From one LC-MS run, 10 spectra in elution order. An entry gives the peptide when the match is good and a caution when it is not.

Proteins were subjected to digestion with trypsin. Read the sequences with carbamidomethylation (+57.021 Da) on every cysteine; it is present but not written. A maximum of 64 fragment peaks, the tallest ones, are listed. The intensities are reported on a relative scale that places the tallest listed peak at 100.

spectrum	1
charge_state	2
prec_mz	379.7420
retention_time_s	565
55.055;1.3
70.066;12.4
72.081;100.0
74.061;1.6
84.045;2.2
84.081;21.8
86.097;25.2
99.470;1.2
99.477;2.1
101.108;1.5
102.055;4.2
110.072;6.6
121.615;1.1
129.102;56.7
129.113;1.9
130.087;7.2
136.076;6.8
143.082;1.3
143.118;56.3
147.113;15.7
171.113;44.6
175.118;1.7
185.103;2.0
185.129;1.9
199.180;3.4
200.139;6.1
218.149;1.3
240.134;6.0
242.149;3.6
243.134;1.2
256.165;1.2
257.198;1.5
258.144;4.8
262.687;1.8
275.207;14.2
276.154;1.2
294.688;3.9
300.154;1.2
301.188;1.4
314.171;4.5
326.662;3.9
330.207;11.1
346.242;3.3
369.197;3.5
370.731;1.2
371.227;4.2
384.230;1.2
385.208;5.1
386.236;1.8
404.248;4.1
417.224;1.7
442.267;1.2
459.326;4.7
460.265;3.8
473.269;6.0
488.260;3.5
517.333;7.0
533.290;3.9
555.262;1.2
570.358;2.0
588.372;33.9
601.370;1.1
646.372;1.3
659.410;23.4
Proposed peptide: VAALKEK [0.90]
Intensity explained: 78%
Bond coverage: 6 of 6
Residues whose order the peaks leave open: none
Peak labels: 72.081 Imm-V; 84.045 Imm-E-H2O; 84.081 Imm-K-NH3; 86.097 Imm-L/I; 101.108 Imm-K; 102.055 Imm-E; 129.102 y1-H2O; 130.087 y1-NH3; 143.082 int. AA; 143.118 a2; 147.113 y1; 171.113 b2; 185.129 int. AL; 242.149 b3; 256.165 int. AAL; 258.144 y2-H2O; 276.154 y2; 294.688 y5(2+); 330.207 y6(2+); 370.731 precursor-H2O(2+); 371.227 precursor-NH3(2+); 386.236 y3-H2O; 404.248 y3; 442.267 int. ALKE; 517.333 y4; 570.358 y5-H2O; 588.372 y5; 659.410 y6

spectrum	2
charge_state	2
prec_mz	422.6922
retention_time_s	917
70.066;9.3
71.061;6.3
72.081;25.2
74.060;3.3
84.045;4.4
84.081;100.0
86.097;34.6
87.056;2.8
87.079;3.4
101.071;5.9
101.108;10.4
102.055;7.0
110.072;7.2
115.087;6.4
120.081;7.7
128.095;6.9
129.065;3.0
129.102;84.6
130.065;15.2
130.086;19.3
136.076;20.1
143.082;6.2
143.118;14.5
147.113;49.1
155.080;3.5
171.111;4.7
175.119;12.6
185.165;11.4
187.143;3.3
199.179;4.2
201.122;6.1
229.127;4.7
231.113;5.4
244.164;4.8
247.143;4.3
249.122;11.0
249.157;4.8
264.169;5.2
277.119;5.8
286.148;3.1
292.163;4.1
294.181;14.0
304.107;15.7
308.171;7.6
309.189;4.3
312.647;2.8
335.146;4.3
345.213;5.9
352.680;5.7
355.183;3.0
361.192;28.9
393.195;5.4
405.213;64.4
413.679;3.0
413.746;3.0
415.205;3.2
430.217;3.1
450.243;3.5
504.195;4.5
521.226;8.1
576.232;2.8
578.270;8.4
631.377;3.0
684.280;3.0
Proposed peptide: unassigned

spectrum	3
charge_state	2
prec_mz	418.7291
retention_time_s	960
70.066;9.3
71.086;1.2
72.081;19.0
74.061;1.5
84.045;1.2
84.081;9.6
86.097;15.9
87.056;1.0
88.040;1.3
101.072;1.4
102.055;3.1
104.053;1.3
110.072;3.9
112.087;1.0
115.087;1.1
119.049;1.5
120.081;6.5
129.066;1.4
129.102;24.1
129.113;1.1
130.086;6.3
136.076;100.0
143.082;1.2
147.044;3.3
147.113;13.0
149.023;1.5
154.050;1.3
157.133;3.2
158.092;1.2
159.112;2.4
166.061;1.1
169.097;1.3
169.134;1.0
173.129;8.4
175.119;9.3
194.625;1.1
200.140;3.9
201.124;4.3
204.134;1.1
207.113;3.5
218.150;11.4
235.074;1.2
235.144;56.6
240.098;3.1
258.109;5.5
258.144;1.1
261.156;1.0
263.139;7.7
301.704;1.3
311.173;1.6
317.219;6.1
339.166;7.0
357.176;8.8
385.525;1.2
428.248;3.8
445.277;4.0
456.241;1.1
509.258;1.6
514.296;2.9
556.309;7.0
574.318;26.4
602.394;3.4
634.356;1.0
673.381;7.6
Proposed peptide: YVEQVAK [0.98]
Intensity explained: 76%
Bond coverage: 6 of 6
Residues whose order the peaks leave open: none
Peak labels: 72.081 Imm-V; 84.045 Imm-E-H2O; 84.081 Imm-K-NH3; 101.072 Imm-Q; 102.055 Imm-E; 129.102 y1-H2O; 130.086 y1-NH3; 136.076 Imm-Y; 147.113 y1; 200.140 y2-H2O; 201.124 y2-NH3; 218.150 y2; 235.144 a2; 240.098 int. EQ-H2O; 258.109 int. EQ; 263.139 b2; 317.219 y3; 339.166 int. VEQ-H2O; 357.176 int. VEQ; 428.248 y4-NH3; 445.277 y4; 556.309 y5-H2O; 574.318 y5; 673.381 y6

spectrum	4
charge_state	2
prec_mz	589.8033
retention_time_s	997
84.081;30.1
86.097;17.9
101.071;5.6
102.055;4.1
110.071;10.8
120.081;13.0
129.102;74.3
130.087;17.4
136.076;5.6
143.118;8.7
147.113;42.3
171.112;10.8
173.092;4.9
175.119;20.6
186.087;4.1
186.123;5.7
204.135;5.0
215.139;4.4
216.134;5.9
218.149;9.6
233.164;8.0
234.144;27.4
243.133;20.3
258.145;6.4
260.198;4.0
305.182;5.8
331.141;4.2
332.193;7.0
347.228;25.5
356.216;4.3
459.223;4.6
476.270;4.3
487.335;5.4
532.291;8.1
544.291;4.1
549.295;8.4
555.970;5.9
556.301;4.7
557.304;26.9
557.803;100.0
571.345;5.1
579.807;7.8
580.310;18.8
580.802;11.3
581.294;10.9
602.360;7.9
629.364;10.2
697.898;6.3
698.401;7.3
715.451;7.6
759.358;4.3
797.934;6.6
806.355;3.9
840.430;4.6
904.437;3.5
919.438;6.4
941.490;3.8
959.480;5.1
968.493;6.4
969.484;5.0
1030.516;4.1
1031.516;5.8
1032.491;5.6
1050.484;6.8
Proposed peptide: FLDRM[Oxidation]PAGQK [0.75]
Peak labels: 84.081 Imm-K-NH3; 86.097 Imm-L/I; 101.071 Imm-Q; 120.081 Imm-F; 129.102 y1-H2O; 130.087 y1-NH3; 147.113 y1; 233.164 a2; 258.145 y2-NH3; 332.193 y3; 532.291 b4; 557.803 precursor-CH4SO(2+); 580.802 precursor-H2O(2+); 581.294 precursor-NH3(2+); 759.358 b6-NH3; 840.430 b8-CH4SO; 904.437 b8; 968.493 b9-CH4SO; 1031.516 y9; 1032.491 b9

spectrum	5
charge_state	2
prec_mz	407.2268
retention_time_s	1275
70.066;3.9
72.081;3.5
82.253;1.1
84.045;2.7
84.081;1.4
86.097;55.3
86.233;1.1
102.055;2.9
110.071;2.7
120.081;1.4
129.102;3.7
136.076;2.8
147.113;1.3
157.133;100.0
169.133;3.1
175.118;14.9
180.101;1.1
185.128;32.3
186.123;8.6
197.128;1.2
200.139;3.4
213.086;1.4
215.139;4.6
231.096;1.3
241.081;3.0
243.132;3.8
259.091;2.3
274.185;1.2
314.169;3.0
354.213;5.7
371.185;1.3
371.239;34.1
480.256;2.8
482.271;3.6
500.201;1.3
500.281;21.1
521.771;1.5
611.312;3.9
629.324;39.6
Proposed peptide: ALEEPVR [0.80]
Peak labels: 70.066 Imm-P; 72.081 Imm-V; 84.045 Imm-E-H2O; 86.097 Imm-L/I; 102.055 Imm-E; 157.133 a2; 169.133 int. PV-CO; 175.118 y1; 185.128 b2; 197.128 int. PV; 215.139 int. LE-CO; 231.096 int. EE-CO; 241.081 int. EE-H2O; 243.132 int. LE; 259.091 int. EE; 274.185 y2; 314.169 b3; 354.213 y3-NH3; 371.239 y3; 482.271 y4-H2O; 500.281 y4; 611.312 y5-H2O; 629.324 y5

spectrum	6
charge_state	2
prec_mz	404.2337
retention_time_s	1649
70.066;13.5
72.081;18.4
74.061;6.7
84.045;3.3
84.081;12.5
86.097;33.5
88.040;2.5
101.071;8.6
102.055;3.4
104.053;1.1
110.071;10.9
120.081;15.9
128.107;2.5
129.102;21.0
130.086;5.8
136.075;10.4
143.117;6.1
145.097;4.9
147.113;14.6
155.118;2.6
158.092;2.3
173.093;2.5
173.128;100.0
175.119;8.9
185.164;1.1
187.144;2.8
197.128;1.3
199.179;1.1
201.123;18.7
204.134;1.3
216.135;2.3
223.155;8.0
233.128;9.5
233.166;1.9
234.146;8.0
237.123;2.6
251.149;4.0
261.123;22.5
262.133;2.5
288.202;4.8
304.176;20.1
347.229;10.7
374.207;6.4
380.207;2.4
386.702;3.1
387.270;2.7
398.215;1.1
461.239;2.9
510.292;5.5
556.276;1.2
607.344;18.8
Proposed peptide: TVPYISK [0.85]
Intensity explained: 76%
Bond coverage: 5 of 6
Residues whose order the peaks leave open: T1-V2
Peak labels: 70.066 Imm-P; 72.081 Imm-V; 74.061 a1; 84.081 Imm-K-NH3; 86.097 Imm-L/I; 129.102 y1-H2O; 130.086 y1-NH3; 136.075 Imm-Y; 147.113 y1; 173.128 a2; 197.128 int. VP; 201.123 b2; 216.135 y2-H2O; 233.128 int. PY-CO; 234.146 y2; 261.123 int. PY; 304.176 y5(2+); 347.229 y3; 374.207 int. PYI; 461.239 b4; 510.292 y4; 607.344 y5

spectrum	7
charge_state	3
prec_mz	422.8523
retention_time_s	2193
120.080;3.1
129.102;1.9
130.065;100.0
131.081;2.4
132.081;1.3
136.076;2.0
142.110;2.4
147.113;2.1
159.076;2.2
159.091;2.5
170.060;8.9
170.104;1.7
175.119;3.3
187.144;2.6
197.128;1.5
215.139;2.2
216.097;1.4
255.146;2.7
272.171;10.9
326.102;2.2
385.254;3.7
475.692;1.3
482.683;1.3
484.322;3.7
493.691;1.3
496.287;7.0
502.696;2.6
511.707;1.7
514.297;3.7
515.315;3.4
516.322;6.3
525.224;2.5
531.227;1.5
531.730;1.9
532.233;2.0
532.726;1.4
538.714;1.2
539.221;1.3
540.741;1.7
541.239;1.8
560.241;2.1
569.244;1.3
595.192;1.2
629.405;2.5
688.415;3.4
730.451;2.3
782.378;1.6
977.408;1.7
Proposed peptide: unidentified

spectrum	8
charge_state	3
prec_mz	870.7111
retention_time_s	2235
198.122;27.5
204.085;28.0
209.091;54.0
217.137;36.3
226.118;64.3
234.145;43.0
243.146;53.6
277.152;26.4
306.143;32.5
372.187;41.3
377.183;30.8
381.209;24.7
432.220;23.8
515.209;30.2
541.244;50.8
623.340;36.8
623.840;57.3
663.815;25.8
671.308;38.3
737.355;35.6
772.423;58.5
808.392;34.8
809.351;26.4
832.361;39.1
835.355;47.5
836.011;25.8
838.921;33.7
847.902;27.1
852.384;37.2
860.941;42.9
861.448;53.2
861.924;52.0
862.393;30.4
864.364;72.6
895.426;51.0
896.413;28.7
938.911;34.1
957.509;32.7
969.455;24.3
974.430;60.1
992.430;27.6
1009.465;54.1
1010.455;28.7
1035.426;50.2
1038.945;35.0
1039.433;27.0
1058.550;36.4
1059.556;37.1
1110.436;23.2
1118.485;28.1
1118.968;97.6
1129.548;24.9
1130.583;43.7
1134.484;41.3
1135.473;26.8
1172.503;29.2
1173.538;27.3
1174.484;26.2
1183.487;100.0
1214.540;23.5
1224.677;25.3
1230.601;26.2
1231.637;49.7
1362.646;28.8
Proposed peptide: no peptide assigned

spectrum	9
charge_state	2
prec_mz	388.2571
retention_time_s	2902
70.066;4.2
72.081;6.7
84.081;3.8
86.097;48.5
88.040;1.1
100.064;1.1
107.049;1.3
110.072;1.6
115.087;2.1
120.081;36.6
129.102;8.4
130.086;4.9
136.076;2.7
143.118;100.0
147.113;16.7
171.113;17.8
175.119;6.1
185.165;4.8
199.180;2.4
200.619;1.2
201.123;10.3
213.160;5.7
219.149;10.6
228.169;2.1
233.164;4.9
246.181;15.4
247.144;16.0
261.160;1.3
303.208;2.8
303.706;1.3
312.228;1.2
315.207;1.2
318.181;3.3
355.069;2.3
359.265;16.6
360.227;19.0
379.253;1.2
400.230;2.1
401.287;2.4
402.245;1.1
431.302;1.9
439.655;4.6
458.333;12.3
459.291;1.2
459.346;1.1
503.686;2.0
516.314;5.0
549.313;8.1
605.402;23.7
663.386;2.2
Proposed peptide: GLFVLVK [0.40]; GIFVLVK [0.40]
The I/L forms fit the peaks equally well.
Peak labels, taking the likeliest candidate: 72.081 Imm-V; 84.081 Imm-K-NH3; 86.097 Imm-L/I; 120.081 Imm-F; 129.102 y1-H2O; 130.086 y1-NH3; 143.118 a2; 147.113 y1; 171.113 b2; 185.165 int. VL-CO; 213.160 int. VL; 219.149 int. FV-CO; 228.169 y2-H2O; 233.164 int. LF-CO; 246.181 y2; 247.144 int. FV; 261.160 int. LF; 303.208 y5(2+); 312.228 int. VLV; 318.181 b3; 359.265 y3; 360.227 int. LFV; 379.253 precursor-H2O(2+); 458.333 y4; 605.402 y5

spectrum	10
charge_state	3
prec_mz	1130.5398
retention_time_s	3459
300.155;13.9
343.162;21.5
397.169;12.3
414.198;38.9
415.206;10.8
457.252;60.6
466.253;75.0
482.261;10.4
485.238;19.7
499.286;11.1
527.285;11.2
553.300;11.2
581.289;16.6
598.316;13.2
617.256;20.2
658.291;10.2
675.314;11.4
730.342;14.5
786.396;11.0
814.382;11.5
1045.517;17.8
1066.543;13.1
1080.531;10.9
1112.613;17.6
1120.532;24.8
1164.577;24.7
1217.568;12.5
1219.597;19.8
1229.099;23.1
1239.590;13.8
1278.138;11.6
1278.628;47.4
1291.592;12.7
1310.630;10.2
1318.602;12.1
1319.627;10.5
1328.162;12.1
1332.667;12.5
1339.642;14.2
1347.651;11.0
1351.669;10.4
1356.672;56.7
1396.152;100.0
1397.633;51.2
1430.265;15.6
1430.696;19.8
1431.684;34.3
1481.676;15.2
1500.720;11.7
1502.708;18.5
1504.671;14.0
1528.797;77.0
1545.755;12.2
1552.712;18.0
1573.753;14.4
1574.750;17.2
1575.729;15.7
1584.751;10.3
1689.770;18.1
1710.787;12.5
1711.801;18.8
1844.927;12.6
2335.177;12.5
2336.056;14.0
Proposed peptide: no confident match